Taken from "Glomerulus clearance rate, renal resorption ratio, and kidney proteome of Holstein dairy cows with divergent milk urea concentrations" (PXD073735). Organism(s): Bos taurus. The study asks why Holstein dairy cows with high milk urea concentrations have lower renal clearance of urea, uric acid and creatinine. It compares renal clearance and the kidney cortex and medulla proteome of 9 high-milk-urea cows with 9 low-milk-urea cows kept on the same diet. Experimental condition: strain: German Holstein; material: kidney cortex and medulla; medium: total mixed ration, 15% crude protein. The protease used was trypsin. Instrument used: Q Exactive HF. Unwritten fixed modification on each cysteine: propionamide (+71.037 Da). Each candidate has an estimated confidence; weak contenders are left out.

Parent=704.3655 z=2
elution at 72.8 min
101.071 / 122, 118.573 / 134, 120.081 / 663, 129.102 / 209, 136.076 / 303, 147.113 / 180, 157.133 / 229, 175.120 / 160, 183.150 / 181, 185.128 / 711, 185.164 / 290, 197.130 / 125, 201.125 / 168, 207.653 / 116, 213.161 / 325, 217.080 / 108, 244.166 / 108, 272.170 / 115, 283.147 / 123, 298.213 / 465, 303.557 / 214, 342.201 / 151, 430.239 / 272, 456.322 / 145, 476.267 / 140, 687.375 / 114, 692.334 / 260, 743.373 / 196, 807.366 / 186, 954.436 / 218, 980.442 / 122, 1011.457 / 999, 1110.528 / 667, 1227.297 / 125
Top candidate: ALIVGFDFDGTPR
Confidence: secure
PTMs: none
Chemical formula: C65H98N16O19
Bonds covered: 9 of 12
Fragment ions:
y1	175.120
y2	272.170
y4	430.239
y6	692.334
y7	807.366
y8	954.436
y9	1011.457
y10	1110.528
b2	185.128
b3	298.213
a2	157.133
internal IV-28	185.164
internal IV	213.161
imm F	120.081